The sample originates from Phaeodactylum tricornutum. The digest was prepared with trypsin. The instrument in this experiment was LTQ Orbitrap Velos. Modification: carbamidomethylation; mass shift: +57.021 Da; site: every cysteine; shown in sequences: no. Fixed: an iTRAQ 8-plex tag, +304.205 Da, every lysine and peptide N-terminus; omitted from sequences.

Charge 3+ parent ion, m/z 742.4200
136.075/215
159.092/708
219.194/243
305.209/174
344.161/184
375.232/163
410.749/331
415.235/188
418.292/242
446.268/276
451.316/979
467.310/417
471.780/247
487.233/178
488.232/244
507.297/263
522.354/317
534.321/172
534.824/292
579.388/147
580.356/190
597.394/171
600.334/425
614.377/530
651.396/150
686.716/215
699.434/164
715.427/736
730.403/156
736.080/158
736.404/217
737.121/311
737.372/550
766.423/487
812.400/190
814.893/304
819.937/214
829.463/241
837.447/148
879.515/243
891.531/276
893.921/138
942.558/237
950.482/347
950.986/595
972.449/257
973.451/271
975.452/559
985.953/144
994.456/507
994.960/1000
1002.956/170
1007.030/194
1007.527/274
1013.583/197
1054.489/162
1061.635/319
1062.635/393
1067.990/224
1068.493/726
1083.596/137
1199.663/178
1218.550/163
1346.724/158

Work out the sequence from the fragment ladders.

A neutral mass of 2224.238 Da follows from the precursor at m/z 742.4200 with charge 3+.

The y ladder begins at 19.018 (water plus a proton) and is read from the C-terminus:
y1 451.316: +432.298 = K(+304.21)
y2 522.354: +71.038 = A
y3 651.396: +129.042 = E
y4 766.423: +115.027 = D
y5 879.515: +113.092 = L/I
y7 1083.596: +204.081 = tentatively F + G, order unknown
From the last y ion up to MH+: 1141.65 = a gap that this step does not resolve

Series: b; read from: N-terminus; start: a proton (1.007):
b1 418.292: +417.285 = L/I with the terminal +304.21
b? 829.463: +411.171 = a gap that this step does not resolve
b? 942.558: +113.095 = L/I
b? 1013.583: +71.025 = A
b? 1199.663: +186.080 = tentatively W, or A + D, or E + G, order unknown
b? 1346.724: +147.061 = F

Given the precursor mass, the b ion at 1013.583 and the y ion at 1083.596 break bonds that are 129.07 apart: E
Given the precursor mass, the b ion at 1199.663 and the y ion at 1083.596 break bonds that are 57.01 apart: G

The steps fix L[411.171 Da]LAEGFLDEAK, where a mass stands for residues that they leave open. Mass does not tell L from I, so L stands for either.

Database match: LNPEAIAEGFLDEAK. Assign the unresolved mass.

411.171 Da is NPEA, whose residues add up to 411.175.
The peptide's calculated mass is 2224.220 Da.

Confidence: fairly high
Assigned peaks:
* 418.29 = b1
* 451.32 = y1
* 522.35 = y2
* 651.40 = y3
* 736.40 = precursor-H2O+++
* 766.42 = y4
* 829.46 = b5
* 879.52 = y5
* 942.56 = b6
* 1013.58 = b7
* 1083.60 = y7
* 1199.66 = b9
* 1346.72 = b10